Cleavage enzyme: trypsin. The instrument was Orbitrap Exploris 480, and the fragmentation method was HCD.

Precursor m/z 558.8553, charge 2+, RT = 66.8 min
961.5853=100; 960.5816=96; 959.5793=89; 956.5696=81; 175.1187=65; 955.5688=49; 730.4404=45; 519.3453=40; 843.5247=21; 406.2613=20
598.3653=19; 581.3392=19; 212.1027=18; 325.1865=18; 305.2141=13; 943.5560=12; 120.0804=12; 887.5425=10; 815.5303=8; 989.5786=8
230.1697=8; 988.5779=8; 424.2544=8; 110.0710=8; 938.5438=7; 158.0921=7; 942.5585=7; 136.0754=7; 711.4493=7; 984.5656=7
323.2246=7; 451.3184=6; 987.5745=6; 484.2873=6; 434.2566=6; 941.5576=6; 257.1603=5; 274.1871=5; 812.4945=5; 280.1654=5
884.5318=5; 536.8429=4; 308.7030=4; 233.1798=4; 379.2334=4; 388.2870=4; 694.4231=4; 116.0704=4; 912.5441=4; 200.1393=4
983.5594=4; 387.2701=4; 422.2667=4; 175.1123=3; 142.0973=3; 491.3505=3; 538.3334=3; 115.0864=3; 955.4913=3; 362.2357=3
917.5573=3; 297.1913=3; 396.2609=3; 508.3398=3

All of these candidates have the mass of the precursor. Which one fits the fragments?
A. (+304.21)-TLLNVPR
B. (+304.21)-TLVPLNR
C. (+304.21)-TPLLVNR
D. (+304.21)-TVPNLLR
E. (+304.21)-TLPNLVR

Answer: E, (+304.21)-TLPNLVR. In terms of matched b and y ions, the counts are 5 for A, 5 for B, 3 for C, 3 for D and 9 for E.

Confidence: very strong
Identified fragments: 158.0921 is y(1)-NH3 | 175.1187 is y(1) | 257.1603 is y(2)-NH3 | 274.1871 is y(2) | 305.2141 is cleaved tag | 325.1865 is int(LPN) | 387.2701 is y(3) | 406.2613 is b(1) | 424.2544 is int(PNLV) | 484.2873 is y(4)-NH3 | 491.3505 is a(2) | 519.3453 is b(2) | 581.3392 is y(5)-NH3 | 598.3653 is y(5) | 694.4231 is y(6)-NH3 | 711.4493 is y(6) | 730.4404 is b(4) | 815.5303 is a(5) | 843.5247 is b(5)